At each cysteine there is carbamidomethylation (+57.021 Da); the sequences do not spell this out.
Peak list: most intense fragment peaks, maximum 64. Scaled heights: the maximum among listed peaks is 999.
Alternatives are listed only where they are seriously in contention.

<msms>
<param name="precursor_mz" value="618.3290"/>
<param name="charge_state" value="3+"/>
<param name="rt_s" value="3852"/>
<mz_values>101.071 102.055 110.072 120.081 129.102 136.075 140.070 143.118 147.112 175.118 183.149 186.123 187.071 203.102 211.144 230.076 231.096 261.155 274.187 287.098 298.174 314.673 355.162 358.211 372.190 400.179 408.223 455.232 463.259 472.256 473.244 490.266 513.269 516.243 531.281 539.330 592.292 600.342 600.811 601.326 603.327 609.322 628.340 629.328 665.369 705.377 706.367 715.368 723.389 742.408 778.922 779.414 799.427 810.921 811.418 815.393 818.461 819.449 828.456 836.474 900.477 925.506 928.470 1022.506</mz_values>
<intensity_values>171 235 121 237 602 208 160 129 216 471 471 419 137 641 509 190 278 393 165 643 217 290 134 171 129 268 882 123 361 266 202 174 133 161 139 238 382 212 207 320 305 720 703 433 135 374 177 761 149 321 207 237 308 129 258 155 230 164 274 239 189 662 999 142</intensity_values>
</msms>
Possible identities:
- TREEIIGEPLSPQEVR (0.99)
Modified residues: none
Calculated monoisotopic mass: 1851.9690 Da
Error: -2.1 ppm
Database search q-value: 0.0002
Taxon: Marchantia polymorpha
Stretches of unproven order: T1-E4, Q13-E14
Assigned peaks: 175.118 is y1, 274.187 is y2, 531.281 is y4, 628.340 is y5, 314.673 is y5++, 715.368 is y6, 828.456 is y7, 925.506 is y8, 463.259 is y8++, 516.243 is b4, 629.328 is b5, 742.408 is b6, 799.427 is b7, 928.470 is b8, 513.269 is b9++, 811.418 is y7-NH3, 601.326 is a5, 900.477 is a8, 298.174 is internal-PLS, 355.162 is internal-PQE, 101.071 is Q immonium, 102.055 is E immonium

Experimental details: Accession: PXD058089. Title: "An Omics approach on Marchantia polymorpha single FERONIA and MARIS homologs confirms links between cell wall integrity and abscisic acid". The sample was sourced from Marchantia polymorpha. Sample details: run type: fraction series; material: thallus with rhizoids; pooled conditions: Tak-1, Tak-2, Mpfer-1, Mpmri-1; extract: strong cation exchange fractionation; fraction: SCX fraction 7. Proteolysis was carried out with trypsin. Fragmentation by HCD; spectra measured on Q Exactive Plus.